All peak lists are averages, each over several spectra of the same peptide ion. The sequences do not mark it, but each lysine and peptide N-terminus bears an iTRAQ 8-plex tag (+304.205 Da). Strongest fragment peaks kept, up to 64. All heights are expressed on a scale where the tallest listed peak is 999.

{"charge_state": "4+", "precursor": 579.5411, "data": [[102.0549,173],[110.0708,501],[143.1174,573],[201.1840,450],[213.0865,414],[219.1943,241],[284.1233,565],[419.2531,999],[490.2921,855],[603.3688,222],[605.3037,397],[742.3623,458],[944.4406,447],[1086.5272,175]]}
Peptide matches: {"NALGIDEPDAAAMHMEIGR": "90%"}
Modified residues: only the fixed ones
Calculated mass: 2314.1353 Da
Intensity explained: 78%
Source protein: Protein TIC110, chloroplastic (TIC110, Q8LPR9)
Location: 221-239
What each peak is: 419.2531 -> b1; 490.2921 -> b2; 284.1233 -> int(PDA); 110.0708 -> immonium H; 742.3623 -> y6; 944.4406 -> y8; 213.0865 -> int(PD); 605.3037 -> y5; 603.3688 -> b3; 102.0549 -> immonium E

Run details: The sample was prepared from Arabidopsis thaliana. Fragmentation = HCD.